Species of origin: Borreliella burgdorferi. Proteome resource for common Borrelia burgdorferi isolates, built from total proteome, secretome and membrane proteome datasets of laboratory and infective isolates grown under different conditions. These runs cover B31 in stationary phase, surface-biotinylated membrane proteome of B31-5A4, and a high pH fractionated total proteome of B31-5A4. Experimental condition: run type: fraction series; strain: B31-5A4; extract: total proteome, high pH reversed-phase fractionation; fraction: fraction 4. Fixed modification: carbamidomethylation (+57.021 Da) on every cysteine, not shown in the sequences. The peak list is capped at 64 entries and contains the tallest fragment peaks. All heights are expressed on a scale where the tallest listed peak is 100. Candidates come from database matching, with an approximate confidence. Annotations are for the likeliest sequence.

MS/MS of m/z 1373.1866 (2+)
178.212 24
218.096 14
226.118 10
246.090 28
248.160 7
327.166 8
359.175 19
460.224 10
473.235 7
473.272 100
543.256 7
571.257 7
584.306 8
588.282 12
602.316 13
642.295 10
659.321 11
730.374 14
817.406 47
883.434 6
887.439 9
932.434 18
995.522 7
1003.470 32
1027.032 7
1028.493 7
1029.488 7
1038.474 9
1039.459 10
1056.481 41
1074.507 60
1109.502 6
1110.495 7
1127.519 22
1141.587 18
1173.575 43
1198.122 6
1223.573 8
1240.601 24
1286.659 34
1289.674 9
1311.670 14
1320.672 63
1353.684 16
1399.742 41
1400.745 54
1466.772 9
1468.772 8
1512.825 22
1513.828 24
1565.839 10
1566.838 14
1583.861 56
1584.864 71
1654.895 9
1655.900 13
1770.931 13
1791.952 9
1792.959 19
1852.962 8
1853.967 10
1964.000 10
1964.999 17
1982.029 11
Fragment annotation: 248.160 is y2 +TK; 473.272 is y4 +PQ; 602.316 is y5 +E; 730.374 is y7 +GA; 817.406 is y8 +S; 932.434 is y9 +D; 1003.470 is y10 +A; 1074.507 is y11 +A; 1173.575 is y12 +V; 1286.659 is y13 +L; 1399.742 is y14 +L; 1512.825 is y15 +I; 1583.861 is y16 +A; 1654.895 is y17 +A; 584.306 is y5-H2O; 1566.838 is y16-NH3; 1852.962 is y19-CH4SO; 226.118 is internal-PQ; 327.166 is internal-PQT; 1400.745 is y14 isotope; 1513.828 is y15 isotope; 1584.864 is y16 isotope; 1655.900 is y17 isotope; 1853.967 is y19-CH4SO isotope
Leading candidate: [+42.0106]-NMITGAAQM[+15.9949]DAAILLVAADSGAEPQTK - likely, 75%; else [+42.0106]-NM[+15.9949]ITGAAQMDAAILLVAADSGAEPQTK - unlikely, 15%
The peaks do not settle the modification site.